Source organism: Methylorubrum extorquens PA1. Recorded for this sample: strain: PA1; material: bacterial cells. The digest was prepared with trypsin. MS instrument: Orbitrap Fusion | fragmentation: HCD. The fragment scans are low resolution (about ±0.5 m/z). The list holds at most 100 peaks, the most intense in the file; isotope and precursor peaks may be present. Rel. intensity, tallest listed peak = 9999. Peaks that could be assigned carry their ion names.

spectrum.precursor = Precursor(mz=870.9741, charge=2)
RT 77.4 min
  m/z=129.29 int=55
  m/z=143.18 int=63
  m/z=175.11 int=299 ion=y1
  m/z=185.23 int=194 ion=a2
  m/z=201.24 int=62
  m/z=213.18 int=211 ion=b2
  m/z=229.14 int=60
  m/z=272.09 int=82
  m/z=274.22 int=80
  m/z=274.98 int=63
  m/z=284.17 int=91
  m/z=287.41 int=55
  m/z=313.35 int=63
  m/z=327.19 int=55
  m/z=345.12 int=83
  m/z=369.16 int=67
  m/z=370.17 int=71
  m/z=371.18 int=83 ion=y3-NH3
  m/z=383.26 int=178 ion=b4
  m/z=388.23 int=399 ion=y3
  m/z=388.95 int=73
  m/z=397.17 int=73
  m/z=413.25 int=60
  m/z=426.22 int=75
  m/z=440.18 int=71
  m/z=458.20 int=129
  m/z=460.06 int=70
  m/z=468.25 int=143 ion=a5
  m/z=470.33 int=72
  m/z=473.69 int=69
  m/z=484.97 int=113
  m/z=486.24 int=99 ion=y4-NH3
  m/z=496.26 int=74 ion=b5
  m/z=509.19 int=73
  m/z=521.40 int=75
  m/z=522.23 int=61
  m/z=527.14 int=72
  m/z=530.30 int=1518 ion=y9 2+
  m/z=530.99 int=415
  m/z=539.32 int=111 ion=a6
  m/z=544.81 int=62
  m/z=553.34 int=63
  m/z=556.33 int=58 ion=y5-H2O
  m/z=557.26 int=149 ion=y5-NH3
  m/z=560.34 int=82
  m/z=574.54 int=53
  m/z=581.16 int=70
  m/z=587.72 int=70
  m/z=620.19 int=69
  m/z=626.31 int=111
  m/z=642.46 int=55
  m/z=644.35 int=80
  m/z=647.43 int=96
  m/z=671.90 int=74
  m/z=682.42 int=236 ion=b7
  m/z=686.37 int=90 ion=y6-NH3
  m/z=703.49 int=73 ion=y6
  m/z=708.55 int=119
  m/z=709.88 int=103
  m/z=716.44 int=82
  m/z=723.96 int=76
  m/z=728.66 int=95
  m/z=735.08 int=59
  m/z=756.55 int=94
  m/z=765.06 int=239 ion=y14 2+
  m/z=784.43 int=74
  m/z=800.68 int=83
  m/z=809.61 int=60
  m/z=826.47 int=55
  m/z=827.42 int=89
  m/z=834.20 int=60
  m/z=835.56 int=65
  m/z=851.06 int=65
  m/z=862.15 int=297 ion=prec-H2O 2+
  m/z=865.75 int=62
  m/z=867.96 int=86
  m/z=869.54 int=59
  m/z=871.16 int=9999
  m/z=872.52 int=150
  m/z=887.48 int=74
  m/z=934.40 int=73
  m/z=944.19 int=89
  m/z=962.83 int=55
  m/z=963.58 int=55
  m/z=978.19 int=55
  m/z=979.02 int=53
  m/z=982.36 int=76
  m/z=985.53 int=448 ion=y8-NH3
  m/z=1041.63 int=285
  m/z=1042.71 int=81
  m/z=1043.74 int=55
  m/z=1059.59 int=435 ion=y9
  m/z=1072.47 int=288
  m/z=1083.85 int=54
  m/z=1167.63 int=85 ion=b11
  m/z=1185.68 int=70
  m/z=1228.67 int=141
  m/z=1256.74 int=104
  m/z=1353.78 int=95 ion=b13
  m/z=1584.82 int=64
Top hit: LVLGIADGWLEADGRR - 0.99
Formula: C77H125N23O23
Error: +1.0 ppm
Neutral mass: 1739.934 Da
Stretches of unproven order: L1-V2, L3-G4, A6-D7, G8-L10, A12-D13, G14-R15